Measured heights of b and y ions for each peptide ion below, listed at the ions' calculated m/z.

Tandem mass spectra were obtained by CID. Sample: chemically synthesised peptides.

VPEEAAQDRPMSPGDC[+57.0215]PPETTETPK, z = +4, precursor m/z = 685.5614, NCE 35
197.128	1	b2+
244.166	1	y2+
288.155	1	y5++
326.171	1	b3+
338.679	1	y6++
345.213	1	y3+
403.201	1	y7++
455.214	2	b4+
474.256	1	y4+
498.741	2	b9++
500.253	11	y9++
526.251	1	b5+
547.267	1	b10++
575.304	4	y5+
597.288	1	b6+
612.788	7	b11++
637.782	2	y11++
656.304	23	b12++
666.293	1	y12++
672.300	13	y18+++
714.819	1	y13++
714.986	1	y19+++
725.346	1	b7+
733.341	5	b14++
738.665	1	y20+++
758.335	1	y14++
790.854	25	b15++
805.358	1	y22+++
805.394	1	y7+
823.855	1	y15++
840.373	3	b8+
870.869	100	b16++
880.723	6	y24+++
902.447	4	y8+
919.396	2	b17++
950.432	1	y17++
996.474	1	b9+
999.499	2	y9+
1032.443	1	b19++
1082.967	1	b20++
1093.527	1	b10+
1133.491	1	b21++
1159.530	1	y10+
1207.534	1	y22++
1224.568	1	b11+
1274.557	1	y11+
1311.600	1	b12+
1428.631	1	y13+

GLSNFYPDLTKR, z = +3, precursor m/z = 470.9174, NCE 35
152.111	1	y2++
171.113	5	b2+
175.119	1	y1+
258.145	1	b3+
259.176	2	y4++
303.214	1	y2+
316.690	1	y5++
365.216	3	y6++
372.188	1	b4+
404.262	1	y3+
446.748	16	y7++
517.346	1	y4+
519.256	2	b5+
520.282	10	y8++
577.304	8	y9++
620.820	100	y10++
632.373	2	y5+
677.362	1	y11++
682.320	1	b6+
729.425	1	y6+
894.399	1	b8+
1039.557	1	y8+
1108.531	1	b10+

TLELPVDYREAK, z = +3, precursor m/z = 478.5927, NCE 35
147.113	1	y1+
215.139	14	b2+
218.150	2	y2+
252.150	1	y4++
333.682	8	y5++
344.182	3	b3+
347.193	1	y3+
391.196	1	y6++
457.266	3	b4+
489.256	10	y8++
503.294	1	y4+
545.798	15	y9++
554.318	1	b5+
608.814	2	b10++
610.320	100	y10++
644.333	3	b11++
653.387	1	b6+
666.862	3	y11++
768.414	2	b7+
781.384	1	y6+
880.452	1	y7+
977.505	1	y8+
1216.621	1	b10+

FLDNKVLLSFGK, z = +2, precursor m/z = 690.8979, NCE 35
204.134	7	y2+
261.160	11	b2+
351.203	24	y3+
359.200	1	b6++
376.187	10	b3+
382.239	1	y7++
438.235	81	y4+
446.287	7	y8++
472.284	2	b8++
490.230	9	b4+
503.308	41	y9++
551.319	54	y5+
560.822	95	y10++
589.334	1	b10++
617.364	41	y11++
617.845	41	b11++
618.325	24	b5+
664.403	93	y6+
717.393	34	b6+
763.471	100	y7+
830.477	28	b7+
891.566	26	y8+
943.561	47	b8+
1005.609	35	y9+
1030.593	19	b9+
1120.636	69	y10+
1177.662	13	b10+
1233.720	4	y11+
1234.683	10	b11+

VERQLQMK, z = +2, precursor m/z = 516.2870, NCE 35
147.113	2	y1+
229.118	8	b2+
257.143	6	b4++
260.152	12	y4++
278.153	36	y2+
313.685	3	b5++
324.181	3	y5++
377.714	14	b6++
385.219	17	b3+
402.231	40	y6++
406.212	10	y3+
443.234	7	b7++
466.753	16	y7++
513.278	1	b4+
519.296	1	y4+
626.362	30	b5+
647.354	11	y5+
754.421	100	b6+
803.456	13	y6+
885.461	68	b7+
932.498	2	y7+

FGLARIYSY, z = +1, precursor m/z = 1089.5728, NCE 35
318.181	6	b3+
389.218	9	b4+
432.177	2	y3+
545.261	74	y4+
545.319	74	b5+
658.404	16	b6+
701.362	12	y5+
772.399	11	y6+
821.467	26	b7+
885.483	8	y7+
908.499	100	b8+
942.504	8	y8+

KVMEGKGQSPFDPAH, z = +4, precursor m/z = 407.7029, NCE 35
156.077	33	y1+
162.587	7	y3++
180.109	1	b3++
220.100	11	y4++
225.128	2	b6+++
227.114	5	y2+
228.171	3	b2+
244.135	3	b7+++
273.141	1	b5++
286.822	2	b8+++
293.635	6	y5++
315.832	6	b9+++
324.167	56	y3+
337.189	3	b6++
342.161	67	y6++
348.183	17	b10+++
359.211	5	b3+
365.699	6	b7++
385.677	10	y7++
397.206	55	b11+++
423.867	14	y12+++
429.729	71	b8++
435.548	33	b12+++
439.194	100	y4+
467.547	13	y13+++
467.899	4	b13+++
473.245	59	b9++
478.217	2	y9++
488.254	9	b4+
500.570	100	y14+++
521.771	52	b10++
542.265	5	y10++
545.275	3	b5+
586.262	21	y5+
595.305	16	b11++
635.297	3	y12++
652.819	9	b12++
673.370	1	b6+
683.315	5	y6+
701.345	1	b13++
730.392	1	b7+
750.351	1	y14++
858.450	1	b8+
898.405	1	y8+
955.427	1	y9+